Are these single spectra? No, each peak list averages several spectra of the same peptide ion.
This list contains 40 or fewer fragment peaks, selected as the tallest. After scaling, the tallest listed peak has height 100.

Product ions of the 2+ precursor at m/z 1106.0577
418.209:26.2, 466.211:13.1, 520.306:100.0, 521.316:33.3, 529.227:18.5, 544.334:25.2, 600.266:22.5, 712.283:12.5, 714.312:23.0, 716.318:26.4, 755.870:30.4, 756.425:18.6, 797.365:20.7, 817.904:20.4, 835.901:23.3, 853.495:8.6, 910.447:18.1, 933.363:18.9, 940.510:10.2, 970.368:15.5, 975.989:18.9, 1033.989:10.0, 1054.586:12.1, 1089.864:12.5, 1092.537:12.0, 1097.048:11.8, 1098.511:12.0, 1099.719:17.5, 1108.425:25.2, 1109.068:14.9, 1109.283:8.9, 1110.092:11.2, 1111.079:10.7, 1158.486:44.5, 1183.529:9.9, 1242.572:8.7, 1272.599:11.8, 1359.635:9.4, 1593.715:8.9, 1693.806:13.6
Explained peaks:
520.306,y4
1158.486,b10
521.316,y4 iso1
714.312,b6
600.266,b5
756.425,y6
529.227,b4
910.447,y16(2+)
1097.048,parent-18(2+)
940.510,y8
853.495,y7
Best hit: YVEHANSIEDLSPHVPLYK
Match probability: 99%
Mods: none; Molecular formula: C101H151N25O31; Calculated mass: 2210.1008 Da; Intensity explained: 40%; Cleavages seen: 9 of 18

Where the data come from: In terms of species, the sample is from Zea mays. Fragmentation = CID.